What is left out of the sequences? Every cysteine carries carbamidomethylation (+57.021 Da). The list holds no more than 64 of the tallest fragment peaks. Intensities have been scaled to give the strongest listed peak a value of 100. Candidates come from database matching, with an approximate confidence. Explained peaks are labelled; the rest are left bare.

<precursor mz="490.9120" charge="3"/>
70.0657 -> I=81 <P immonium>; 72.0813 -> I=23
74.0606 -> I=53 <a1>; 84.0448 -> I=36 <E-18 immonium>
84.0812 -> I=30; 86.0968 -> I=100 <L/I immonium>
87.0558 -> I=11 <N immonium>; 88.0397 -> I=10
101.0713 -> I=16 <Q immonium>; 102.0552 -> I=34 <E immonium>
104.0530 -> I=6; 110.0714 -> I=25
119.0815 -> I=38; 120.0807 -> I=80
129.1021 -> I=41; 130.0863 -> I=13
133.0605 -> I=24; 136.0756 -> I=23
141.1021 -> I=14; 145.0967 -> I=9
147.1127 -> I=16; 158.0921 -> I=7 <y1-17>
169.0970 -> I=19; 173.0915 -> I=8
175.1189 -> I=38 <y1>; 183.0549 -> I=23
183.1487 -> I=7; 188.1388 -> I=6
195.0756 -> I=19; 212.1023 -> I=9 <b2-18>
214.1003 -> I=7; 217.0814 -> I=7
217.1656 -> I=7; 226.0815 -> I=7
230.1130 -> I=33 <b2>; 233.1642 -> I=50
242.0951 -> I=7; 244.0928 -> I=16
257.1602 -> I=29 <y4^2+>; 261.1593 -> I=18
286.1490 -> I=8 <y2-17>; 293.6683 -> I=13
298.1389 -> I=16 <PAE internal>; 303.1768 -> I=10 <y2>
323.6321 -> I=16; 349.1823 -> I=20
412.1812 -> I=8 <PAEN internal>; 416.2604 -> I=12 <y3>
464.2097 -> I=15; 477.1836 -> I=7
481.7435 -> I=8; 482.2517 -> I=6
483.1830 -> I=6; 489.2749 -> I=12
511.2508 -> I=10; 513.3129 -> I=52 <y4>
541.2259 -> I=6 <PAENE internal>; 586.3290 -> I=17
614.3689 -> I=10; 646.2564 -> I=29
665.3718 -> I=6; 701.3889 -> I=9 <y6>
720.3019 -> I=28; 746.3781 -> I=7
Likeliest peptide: TQPAENESTPIQR (very high)
Modifications: none
Calculated monoisotopic mass: 1469.7110 Da
Mass error: +2.1 ppm
Cleavages seen: 6 of 12
Species: Mus musculus
Order taken from the database: T1-Q2, P3-E7, S8-T9

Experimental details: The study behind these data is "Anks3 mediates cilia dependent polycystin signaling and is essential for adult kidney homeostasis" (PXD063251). Derived from Mus musculus. The sample: strain: Pkd1 flox/flox; Pax8rtTA; TetOCre; material: primary kidney cell culture; extract: anti-Anks3 immunoprecipitate, 75 kDa gel band. enzyme=trypsin. Acquired on Q Exactive Plus.